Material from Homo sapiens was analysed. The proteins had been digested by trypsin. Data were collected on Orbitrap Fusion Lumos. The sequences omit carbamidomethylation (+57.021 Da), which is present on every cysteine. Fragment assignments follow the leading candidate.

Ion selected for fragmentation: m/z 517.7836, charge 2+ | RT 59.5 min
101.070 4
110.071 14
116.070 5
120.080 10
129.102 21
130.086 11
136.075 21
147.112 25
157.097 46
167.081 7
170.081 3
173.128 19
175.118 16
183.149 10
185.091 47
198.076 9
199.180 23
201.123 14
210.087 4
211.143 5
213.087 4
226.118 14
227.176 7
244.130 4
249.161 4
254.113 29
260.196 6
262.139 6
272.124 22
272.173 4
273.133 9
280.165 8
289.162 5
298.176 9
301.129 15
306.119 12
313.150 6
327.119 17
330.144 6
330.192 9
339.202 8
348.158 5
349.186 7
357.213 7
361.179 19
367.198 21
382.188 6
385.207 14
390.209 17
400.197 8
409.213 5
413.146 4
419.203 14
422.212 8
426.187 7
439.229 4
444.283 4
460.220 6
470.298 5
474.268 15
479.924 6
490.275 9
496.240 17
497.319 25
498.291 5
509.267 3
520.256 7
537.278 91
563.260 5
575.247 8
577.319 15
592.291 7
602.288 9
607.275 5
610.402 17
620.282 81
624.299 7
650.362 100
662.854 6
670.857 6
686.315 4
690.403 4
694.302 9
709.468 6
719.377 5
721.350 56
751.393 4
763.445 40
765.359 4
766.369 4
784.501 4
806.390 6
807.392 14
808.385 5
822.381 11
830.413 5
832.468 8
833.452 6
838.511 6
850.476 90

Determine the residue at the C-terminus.
R (arginine).

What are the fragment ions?
* 175.118 = y1 +R
* 289.162 = y2 +N
* 390.209 = y3 +T
* 537.278 = y4 +F
* 650.362 = y5 +I
* 763.445 = y6 +L
* 850.476 = y7 +S
* 474.268 = y8++ +P
* 185.091 = b2 +SP
* 272.124 = b3 +S
* 385.207 = b4 +L
* 498.291 = b5 +I
* 832.468 = y7-H2O
* 833.452 = y7-NH3
* 167.081 = b2-H2O
* 254.113 = b3-H2O
* 367.198 = b4-H2O
* 157.097 = a2
* 244.130 = a3
* 357.213 = a4
* 470.298 = a5
* 509.267 = p-NH3++
* 173.128 = internal-SL-CO
* 199.180 = internal-LI-CO
* 201.123 = internal-SL
* 227.176 = internal-LI
* 280.165 = internal-PSL-H2O
* 298.176 = internal-PSL
* 120.080 = immonium F

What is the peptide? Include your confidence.
SPSLIFTNR (prob. 99%)

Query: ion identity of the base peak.
You are looking at y5 at m/z 650.362, which corresponds to the last 5 residues (IFTNR), charge 1+.

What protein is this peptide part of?
Low-density lipoprotein receptor-related protein 8 (LRP8, Q14114), residues 421 to 429.